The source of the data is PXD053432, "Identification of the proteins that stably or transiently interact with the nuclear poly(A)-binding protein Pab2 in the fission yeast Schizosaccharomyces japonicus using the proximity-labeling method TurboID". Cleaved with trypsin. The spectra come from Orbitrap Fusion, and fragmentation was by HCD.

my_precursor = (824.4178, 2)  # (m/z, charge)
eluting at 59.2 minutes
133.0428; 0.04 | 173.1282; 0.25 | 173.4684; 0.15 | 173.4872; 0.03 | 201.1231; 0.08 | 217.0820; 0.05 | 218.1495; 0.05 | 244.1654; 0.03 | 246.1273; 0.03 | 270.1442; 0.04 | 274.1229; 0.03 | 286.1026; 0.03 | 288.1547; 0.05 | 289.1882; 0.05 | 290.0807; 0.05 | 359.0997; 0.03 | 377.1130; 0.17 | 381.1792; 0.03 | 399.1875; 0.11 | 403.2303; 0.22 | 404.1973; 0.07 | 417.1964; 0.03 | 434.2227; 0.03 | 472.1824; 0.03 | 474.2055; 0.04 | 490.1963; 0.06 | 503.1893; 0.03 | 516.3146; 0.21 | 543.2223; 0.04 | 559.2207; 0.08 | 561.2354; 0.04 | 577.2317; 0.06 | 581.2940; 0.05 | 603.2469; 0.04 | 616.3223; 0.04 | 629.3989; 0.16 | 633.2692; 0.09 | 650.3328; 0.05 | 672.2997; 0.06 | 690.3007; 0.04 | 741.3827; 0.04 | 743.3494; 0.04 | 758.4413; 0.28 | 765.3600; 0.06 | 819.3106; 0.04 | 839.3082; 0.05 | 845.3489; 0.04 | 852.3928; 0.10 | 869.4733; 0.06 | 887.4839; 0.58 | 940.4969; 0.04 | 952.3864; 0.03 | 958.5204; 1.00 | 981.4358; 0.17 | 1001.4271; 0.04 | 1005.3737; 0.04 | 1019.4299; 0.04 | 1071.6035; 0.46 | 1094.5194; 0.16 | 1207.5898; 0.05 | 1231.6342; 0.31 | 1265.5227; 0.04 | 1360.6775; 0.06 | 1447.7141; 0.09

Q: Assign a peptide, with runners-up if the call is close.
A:
1. SISEC[Carbamidomethyl]LAEEIINAAK | near certain

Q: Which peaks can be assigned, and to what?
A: 218.1495 -> y_2, 289.1882 -> y_3, 403.2303 -> y_4, 516.3146 -> y_5, 629.3989 -> y_6, 758.4413 -> y_7, 887.4839 -> y_8, 958.5204 -> y_9, 1071.6035 -> y_10, 1231.6342 -> y_11, 616.3223 -> y_11^2, 1360.6775 -> y_12, 1447.7141 -> y_13, 201.1231 -> b_2, 288.1547 -> b_3, 417.1964 -> b_4, 577.2317 -> b_5, 1019.4299 -> b_9, 869.4733 -> y_8-H2O, 270.1442 -> b_3-H2O, 399.1875 -> b_4-H2O, 559.2207 -> b_5-H2O, 672.2997 -> b_6-H2O, 1001.4271 -> b_9-H2O, 173.1282 -> a_2, 217.0820 -> internal SE, 246.1273 -> internal C[Carbamidomethyl]L-CO, 274.1229 -> internal C[Carbamidomethyl]L, 290.0807 -> internal EC[Carbamidomethyl], 359.0997 -> internal SEC[Carbamidomethyl]-H2O, 377.1130 -> internal SEC[Carbamidomethyl], 474.2055 -> internal EC[Carbamidomethyl]LA, 490.1963 -> internal ISEC[Carbamidomethyl], 133.0428 -> Imm-C(cam)

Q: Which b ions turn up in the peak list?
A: b2, b3, b4, b5 and b9.